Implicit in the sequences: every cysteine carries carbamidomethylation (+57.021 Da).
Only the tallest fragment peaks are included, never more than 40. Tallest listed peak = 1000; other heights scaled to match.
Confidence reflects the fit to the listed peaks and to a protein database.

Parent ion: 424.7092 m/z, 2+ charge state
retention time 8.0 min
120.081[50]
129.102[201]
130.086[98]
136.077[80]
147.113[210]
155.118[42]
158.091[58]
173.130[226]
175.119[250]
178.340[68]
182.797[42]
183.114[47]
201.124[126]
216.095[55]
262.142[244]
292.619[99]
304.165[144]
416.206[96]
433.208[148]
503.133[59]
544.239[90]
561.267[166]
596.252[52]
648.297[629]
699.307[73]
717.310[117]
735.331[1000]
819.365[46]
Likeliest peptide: LSSQEER, 0.99
Mods: none
Formula: C33H57N11O15
Calculated monoisotopic mass: 847.4036 Da
Error: +0.3 ppm
Explained intensity: 66%
Source protein: EKC/KEOPS complex subunit Tprkb (Tprkb, Q8QZZ7)
Order not fixed by the main ion series: none
Annotation: 735.331 (y6), 648.297 (y5), 175.119 (y1), 173.130 (a2), 561.267 (y4), 433.208 (y3), 304.165 (y2), 201.124 (b2), 717.310 (y6-H2O), 544.239 (y4-NH3), 158.091 (y1-NH3), 183.114 (b2-H2O)

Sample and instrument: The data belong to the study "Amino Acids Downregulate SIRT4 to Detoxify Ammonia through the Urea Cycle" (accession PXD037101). The sample was taken from Mus musculus. Protease: trypsin. Tandem mass spectra were obtained on Orbitrap Fusion Lumos by means of HCD fragmentation.